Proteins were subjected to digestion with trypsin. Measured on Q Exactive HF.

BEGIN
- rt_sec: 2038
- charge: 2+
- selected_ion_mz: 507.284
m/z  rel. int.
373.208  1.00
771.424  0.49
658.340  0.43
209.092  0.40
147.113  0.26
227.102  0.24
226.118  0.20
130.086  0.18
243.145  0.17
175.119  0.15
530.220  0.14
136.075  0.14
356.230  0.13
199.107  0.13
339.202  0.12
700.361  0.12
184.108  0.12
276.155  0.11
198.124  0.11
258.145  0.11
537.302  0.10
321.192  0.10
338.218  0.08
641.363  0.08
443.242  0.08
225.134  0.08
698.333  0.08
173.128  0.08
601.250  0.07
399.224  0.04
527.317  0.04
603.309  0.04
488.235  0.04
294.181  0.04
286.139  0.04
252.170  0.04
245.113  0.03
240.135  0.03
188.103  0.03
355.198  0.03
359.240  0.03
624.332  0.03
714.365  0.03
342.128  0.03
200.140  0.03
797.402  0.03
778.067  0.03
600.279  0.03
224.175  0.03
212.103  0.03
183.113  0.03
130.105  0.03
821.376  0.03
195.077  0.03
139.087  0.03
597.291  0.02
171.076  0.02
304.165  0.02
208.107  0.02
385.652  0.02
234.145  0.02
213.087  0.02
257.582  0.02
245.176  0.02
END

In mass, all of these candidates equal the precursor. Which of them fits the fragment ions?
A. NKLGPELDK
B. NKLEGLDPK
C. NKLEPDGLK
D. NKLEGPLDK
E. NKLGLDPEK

Best fit: E
Matched ions (b and y): 5 for A, 5 for B, 5 for C, 5 for D and 9 for E.

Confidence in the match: 0.99
Peak labels: 147.113 -> y1 +K, 276.155 -> y2 +E, 373.208 -> y3 +P, 488.235 -> y4 +D, 658.340 -> y6 +GL, 771.424 -> y7 +L, 243.145 -> b2 +NK, 356.230 -> b3 +L, 641.363 -> b6 +GLD, 130.086 -> y1-NH3, 258.145 -> y2-H2O, 355.198 -> y3-H2O, 225.134 -> b2-H2O, 226.118 -> b2-NH3, 338.218 -> b3-H2O, 339.202 -> b3-NH3, 198.124 -> b4-H2O++, 624.332 -> b6-NH3, 199.107 -> int(PE-CO), 209.092 -> int(PE-H2O), 213.087 -> int(DP), 227.102 -> int(PE), 286.139 -> int(GLD), 342.128 -> int(DPE), 399.224 -> int(LGLD)